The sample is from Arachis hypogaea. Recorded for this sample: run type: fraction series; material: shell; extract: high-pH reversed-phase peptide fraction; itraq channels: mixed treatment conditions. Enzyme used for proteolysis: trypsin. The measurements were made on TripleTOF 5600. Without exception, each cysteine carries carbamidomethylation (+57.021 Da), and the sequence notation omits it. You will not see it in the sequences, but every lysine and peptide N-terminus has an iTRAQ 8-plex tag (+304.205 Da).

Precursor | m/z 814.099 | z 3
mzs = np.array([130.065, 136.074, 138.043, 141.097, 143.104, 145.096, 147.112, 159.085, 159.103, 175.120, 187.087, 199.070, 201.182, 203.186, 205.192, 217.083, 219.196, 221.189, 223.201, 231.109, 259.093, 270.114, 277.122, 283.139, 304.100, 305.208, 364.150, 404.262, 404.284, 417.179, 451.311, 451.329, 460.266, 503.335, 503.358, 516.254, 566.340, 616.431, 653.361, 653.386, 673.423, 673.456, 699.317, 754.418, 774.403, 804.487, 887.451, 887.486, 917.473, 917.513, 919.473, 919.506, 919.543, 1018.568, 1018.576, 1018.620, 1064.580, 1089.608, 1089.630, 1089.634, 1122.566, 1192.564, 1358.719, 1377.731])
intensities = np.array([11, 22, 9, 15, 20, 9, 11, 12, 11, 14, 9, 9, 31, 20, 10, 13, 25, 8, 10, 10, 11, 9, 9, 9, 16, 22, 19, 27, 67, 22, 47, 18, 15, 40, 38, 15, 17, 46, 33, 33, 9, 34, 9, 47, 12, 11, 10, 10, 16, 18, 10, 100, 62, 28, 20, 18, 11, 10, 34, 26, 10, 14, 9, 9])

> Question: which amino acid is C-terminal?
Lysine, K.

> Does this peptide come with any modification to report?
None.

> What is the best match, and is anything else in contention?
1) VVIGMDVAASEFYTSDK (0.99)

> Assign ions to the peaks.
919.506: b6, 404.284: b1, 754.418: y4, 451.311: y1, 616.431: b3, 503.358: b2, 1089.630: b8, 673.456: b4, 653.386: y3, 136.074: Y immonium, 305.208: tag ion, 417.179: IGMD internal, 1018.576: b7, 566.340: y2, 917.473: y5, 804.487: b5, 1358.719: b11-H2O